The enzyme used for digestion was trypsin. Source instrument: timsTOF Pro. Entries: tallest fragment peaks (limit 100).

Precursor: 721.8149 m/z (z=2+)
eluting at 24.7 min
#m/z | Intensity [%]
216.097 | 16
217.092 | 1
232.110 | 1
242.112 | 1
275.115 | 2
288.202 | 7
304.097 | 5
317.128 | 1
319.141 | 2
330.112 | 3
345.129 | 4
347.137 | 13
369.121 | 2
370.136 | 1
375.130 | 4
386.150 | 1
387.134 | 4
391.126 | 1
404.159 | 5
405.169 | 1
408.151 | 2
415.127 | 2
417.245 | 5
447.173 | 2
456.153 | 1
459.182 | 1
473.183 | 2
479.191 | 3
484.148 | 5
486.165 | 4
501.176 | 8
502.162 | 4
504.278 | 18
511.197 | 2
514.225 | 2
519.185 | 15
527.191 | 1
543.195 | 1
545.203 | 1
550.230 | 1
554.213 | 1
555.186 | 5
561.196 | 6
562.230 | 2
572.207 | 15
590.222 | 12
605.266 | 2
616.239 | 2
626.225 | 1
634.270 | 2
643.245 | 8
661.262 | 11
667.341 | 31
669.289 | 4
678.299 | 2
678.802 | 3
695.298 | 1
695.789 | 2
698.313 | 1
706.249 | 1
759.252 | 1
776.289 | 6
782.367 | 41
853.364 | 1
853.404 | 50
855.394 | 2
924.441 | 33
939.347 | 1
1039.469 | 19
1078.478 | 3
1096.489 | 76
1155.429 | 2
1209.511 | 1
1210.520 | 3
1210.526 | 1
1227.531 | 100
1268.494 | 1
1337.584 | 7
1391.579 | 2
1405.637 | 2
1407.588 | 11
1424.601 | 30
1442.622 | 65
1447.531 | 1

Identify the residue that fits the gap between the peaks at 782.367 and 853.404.
Taking the difference yields 71.037, in agreement with alanine (A), residue mass 71.037.

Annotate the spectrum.
b2 216.10 | y2 288.20 | internal MGD 304.10 | internal QMG 317.13 | a3 319.14 | b3-NH3 330.11 | b3 347.14 | internal MGDA 375.13 | b4-H2O 386.15 | b4-NH3 387.13 | b4 404.16 | y3 417.25 | b5-H2O 501.18 | b5-NH3 502.16 | y4 504.28 | b5 519.19 | a6 562.23 | b6-H2O 572.21 | b6 590.22 | y11-H2O^2 605.27 | b7-H2O 643.25 | b7 661.26 | y5 667.34 | y12-H2O^2 669.29 | y12^2 678.30 | y12^2 isotope 678.80 | b8-NH3 759.25 | b8 776.29 | y6 782.37 | y7 853.40 | y8 924.44 | b9 939.35 | y9 1039.47 | y10-H2O 1078.48 | y10 1096.49 | b11 1155.43 | y11-H2O 1209.51 | y11-NH3 1210.52 | y11 1227.53 | b12 1268.49 | y12-H2O 1337.58 | precursor 1442.62

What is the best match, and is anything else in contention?
  SQMGDAADYSEIR (confidence 0.99)

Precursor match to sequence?
Calculation gives m/z 721.8145, hence an error of +0.6 ppm.

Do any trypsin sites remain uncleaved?
It has none.

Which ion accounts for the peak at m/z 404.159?
m/z 404.159, ion b4, the first 4 residues (SQMG), charge 1+.

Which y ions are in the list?
y2, y3, y4, y5, y6, y7, y8, y9, y10, y11 and y12.